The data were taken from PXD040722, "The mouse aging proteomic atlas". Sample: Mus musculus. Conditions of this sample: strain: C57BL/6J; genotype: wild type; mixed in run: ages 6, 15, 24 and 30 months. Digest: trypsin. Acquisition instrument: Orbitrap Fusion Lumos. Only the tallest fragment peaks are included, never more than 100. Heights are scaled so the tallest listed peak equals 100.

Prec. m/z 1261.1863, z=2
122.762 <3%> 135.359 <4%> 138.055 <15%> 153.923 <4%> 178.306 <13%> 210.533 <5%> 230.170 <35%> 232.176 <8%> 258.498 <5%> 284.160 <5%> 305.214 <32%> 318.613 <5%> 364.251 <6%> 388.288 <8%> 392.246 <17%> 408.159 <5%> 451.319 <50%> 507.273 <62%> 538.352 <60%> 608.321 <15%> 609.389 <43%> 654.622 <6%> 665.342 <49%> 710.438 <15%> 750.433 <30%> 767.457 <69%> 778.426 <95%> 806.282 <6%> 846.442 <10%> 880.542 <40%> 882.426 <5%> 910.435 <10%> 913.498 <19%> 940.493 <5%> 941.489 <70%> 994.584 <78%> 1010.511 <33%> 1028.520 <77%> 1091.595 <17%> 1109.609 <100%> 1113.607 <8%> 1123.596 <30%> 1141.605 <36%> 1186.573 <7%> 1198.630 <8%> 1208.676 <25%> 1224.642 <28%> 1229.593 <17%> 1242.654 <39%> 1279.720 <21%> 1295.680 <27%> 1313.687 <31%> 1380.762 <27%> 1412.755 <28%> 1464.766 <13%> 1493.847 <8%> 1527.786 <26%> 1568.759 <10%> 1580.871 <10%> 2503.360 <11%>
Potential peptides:
1. [TMTpro]-SDTGLYSITAVN[Deamidated]NLGTASK[TMTpro] (99%)
Matched intensity: 86%
Bond coverage: 18 of 18
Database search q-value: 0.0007
From protein: Titin (Ttn, A2ASS6)
Species: Mus musculus
Neutral mass: 2520.358 Da
Fragment matches: 1109.609: y8; 778.426: b5; 994.584: y7; 1028.520: b7; 941.489: b6; 767.457: y5; 507.273: b2; 538.352: y2; 451.319: y1; 665.342: b4; 609.389: y3; 880.542: y6; 1242.654: b9; 1141.605: b8; 1010.511: b7-H2O; 305.214: cleaved tag; 1313.687: b10; 750.433: y5-NH3; 1123.596: b8-H2O; 1412.755: b11; 1224.642: b9-H2O; 1380.762: y11; 1295.680: b10-H2O; 1527.786: b12; 1208.676: y9; 1279.720: y10; 913.498: a6; 1091.595: y8-H2O; 392.246: b1; 608.321: b3; 710.438: y4; 1580.871: y13; 1113.607: a8; 1493.847: y12; 364.251: a1